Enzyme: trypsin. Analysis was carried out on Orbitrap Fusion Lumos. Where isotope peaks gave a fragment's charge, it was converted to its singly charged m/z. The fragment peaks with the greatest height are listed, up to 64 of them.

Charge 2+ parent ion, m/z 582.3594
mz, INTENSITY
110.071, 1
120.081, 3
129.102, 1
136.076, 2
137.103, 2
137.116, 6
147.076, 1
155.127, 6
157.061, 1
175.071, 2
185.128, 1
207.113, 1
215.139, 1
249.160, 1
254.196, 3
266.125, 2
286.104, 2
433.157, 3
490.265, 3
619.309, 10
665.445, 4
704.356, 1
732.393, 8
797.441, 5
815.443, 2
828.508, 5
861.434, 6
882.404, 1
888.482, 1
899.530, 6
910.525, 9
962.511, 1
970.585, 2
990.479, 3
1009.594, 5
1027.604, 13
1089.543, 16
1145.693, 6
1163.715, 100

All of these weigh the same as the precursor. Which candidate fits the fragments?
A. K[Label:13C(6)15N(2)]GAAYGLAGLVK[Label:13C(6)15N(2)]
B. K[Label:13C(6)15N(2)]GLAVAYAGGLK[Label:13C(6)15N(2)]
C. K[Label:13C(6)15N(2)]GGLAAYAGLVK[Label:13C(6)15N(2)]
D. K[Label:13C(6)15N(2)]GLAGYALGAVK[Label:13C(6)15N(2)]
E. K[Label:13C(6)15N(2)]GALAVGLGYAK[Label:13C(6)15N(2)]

Answer: A, K[Label:13C(6)15N(2)]GAAYGLAGLVK[Label:13C(6)15N(2)]. b and y ions with a match: 9 for A, 4 for B, 7 for C, 6 for D and 5 for E.

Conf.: near certain
Fragment matches:
155.127  y1
254.196  y2
665.445  y7
828.508  y8
970.585  y10
1027.604  y11
797.441  b9
910.525  b10
1009.594  b11
137.116  y1-H2O
1163.715  prec
136.076  Y immonium